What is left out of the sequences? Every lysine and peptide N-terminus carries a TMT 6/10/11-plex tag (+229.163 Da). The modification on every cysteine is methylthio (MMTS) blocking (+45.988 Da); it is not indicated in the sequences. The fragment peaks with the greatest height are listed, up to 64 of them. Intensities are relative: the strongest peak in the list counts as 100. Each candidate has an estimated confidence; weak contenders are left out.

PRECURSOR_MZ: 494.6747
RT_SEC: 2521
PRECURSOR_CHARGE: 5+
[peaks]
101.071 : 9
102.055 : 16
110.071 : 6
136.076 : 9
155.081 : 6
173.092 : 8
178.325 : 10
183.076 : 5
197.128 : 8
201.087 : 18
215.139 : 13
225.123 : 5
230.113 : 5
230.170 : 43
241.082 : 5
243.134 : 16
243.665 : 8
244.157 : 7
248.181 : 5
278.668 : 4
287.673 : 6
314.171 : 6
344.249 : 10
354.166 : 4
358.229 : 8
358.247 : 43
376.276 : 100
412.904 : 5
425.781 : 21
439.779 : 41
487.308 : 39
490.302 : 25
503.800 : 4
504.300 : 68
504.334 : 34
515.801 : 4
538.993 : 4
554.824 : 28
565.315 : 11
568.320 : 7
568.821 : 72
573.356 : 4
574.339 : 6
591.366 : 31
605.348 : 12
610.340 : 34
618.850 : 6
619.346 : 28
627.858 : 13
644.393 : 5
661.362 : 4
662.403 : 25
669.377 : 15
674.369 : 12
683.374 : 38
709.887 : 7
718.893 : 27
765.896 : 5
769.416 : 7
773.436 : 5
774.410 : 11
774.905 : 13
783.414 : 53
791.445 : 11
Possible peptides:
1. QKYEETQAELEASQK (prob. 0.99)
Theoretical neutral mass: 2468.3367 Da
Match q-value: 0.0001
Taxon: Mus musculus
Residues the ladder does not order: none
Explained peaks:
y1	376.276
y2	504.334
y3	591.366
y4	662.403
y5	791.445
b1	358.229
b2^2	358.247
b3^2	439.779
b4^2	504.300
b5^2	568.821
b6^2	619.346
b7^2	683.374
b8^2	718.893
b9^2	783.414
y2-17	487.308
y2-17^2	244.157
y3-18	573.356
y3-17	574.339
y3-17^2	287.673
y4-18	644.393
y5-18	773.436
b6-18^2	610.340
b7-18^2	674.369
b8-18^2	709.887
b9-17^2	774.905
int(AE-28)	173.092
int(AE-18)	183.076
int(AE)	201.087
int(EL-28)	215.139
int(EL-18)	225.123
int(TQ)	230.113
int(EL)	243.134
int(AEL)	314.171
imm. Q	101.071
imm. E	102.055
imm. Y	136.076
whole tag	230.170

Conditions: The analysed material came from Mus musculus. Recorded for this sample: strain: C57BL/6J; material: quadriceps muscle; extract: TiO2 phosphopeptide enrichment (acetyl-lysine flow-through); sex: male; mixed groups: young, aged, aged + Corylin, pooled reference. The protease here was trypsin. MS used: Orbitrap Fusion Lumos.